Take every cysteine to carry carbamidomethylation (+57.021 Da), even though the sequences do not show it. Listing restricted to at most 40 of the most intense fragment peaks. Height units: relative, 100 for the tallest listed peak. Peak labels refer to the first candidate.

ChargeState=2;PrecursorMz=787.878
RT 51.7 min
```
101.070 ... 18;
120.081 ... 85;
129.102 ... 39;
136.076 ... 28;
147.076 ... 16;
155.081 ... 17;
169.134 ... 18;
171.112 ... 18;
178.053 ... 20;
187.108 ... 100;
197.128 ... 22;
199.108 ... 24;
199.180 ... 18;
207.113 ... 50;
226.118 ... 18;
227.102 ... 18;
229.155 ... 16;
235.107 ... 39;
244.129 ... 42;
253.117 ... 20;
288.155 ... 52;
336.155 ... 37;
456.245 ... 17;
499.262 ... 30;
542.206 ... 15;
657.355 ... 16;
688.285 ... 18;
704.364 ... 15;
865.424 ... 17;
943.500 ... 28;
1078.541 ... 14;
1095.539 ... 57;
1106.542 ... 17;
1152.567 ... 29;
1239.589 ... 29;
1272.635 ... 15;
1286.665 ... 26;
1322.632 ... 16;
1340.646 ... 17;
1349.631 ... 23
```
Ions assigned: 253.117 y2; 1095.539 y11; 1152.567 y12; 1239.589 y13; 1340.646 y14; 235.107 b2; 336.155 b3; 1322.632 b14; 207.113 a2; 226.118 internal PGA; 288.155 internal ISS; 120.081 Imm-F
Interpretation: SFTSGPGARISSSSFS
Reliability: probable
Close rivals: none
Chemical formula: C67H103N19O25; Monoisotopic mass: 1573.7372 Da; Matched intensity: 40%; Backbone bonds with an ion: 5 of 15; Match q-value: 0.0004; Protein: Keratin, type II cytoskeletal 8 (Krt8, P11679); Protein positions: 24-39; Protein's organism: Mus musculus; Order not shown by the fragments: S1-F2, P6-S14, F15-S16

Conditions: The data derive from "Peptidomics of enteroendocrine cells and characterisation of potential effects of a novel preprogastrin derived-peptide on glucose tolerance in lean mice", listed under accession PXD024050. The sample was prepared from Mus musculus. Keep in mind that nobody digested this sample with a protease before measuring it. Spectra from Q Exactive.